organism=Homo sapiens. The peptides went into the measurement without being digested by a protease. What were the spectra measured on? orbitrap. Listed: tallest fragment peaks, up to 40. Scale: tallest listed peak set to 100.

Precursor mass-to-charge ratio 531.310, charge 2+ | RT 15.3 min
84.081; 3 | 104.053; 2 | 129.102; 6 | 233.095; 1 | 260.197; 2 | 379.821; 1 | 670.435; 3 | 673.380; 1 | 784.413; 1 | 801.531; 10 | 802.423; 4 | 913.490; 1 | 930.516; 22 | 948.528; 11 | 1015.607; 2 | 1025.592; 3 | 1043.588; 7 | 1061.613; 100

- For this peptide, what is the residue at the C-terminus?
  It is leucine or isoleucine (L/I).

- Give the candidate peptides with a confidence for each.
  MEKRKEKL
Chance of being right: 95%

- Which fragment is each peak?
    84.081 K-17 immonium
  104.053 M immonium
  233.095 a2
  260.197 y2
  673.380 b5
  784.413 b6-18
  801.531 y6
  802.423 b6
  913.490 b7-17
  930.516 b7
  1061.613 prec